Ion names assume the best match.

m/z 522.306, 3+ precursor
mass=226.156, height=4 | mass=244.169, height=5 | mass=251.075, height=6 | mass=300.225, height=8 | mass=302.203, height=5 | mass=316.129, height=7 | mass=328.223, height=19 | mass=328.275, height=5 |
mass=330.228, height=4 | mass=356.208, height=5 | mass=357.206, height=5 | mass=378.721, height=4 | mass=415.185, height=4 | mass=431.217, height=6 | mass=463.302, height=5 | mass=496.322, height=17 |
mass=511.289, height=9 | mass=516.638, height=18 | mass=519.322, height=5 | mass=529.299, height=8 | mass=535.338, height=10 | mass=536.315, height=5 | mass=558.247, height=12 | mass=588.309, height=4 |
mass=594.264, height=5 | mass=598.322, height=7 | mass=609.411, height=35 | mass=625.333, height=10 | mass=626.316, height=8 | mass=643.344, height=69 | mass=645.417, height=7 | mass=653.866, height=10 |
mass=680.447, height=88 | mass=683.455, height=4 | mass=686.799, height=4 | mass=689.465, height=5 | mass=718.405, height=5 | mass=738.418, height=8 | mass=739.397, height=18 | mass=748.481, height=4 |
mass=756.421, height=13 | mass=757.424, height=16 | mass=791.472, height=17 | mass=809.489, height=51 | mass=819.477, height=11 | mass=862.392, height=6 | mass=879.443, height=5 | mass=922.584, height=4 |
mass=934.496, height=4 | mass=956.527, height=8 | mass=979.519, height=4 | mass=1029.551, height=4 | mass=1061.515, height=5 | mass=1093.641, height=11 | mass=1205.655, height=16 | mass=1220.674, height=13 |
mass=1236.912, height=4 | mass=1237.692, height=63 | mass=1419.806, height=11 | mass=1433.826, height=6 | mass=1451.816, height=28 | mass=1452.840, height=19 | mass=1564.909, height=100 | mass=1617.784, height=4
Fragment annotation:
| m/z | ion |
|---|---|
| 496.322 | y4 |
| 609.411 | y5 |
| 680.447 | y6 |
| 809.489 | y7 |
| 922.584 | y8 |
| 1093.641 | y10 |
| 1237.692 | y12 |
| 1451.816 | y13 |
| 328.223 | b2 |
| 529.299 | b5 |
| 643.344 | b6 |
| 756.421 | b7 |
| 378.721 | b7(2+) |
| 791.472 | y7-H2O |
| 1220.674 | y12-NH3 |
| 1433.826 | y13-H2O |
| 511.289 | b5-H2O |
| 625.333 | b6-H2O |
| 626.316 | b6-NH3 |
| 738.418 | b7-H2O |
| 739.397 | b7-NH3 |
| 300.225 | a2 |
| 516.638 | precursor-NH3(3+) |
| 1564.909 | precursor |
| 463.302 | internal IHVI |
Proposed peptides:
* LK[+86.0368]GSGNLEAIHVIK, 0.30
* anything else, 0.70
Observed mass: 1563.896 Da

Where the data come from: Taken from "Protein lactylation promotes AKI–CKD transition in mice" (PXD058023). Sample source (organism): Mus musculus. Sample details: material: kidney. Digestion: trypsin. Measured on timsTOF Pro. These are deconvoluted peaks, so an ion of higher charge, the precursor included, can appear at its 1+ m/z.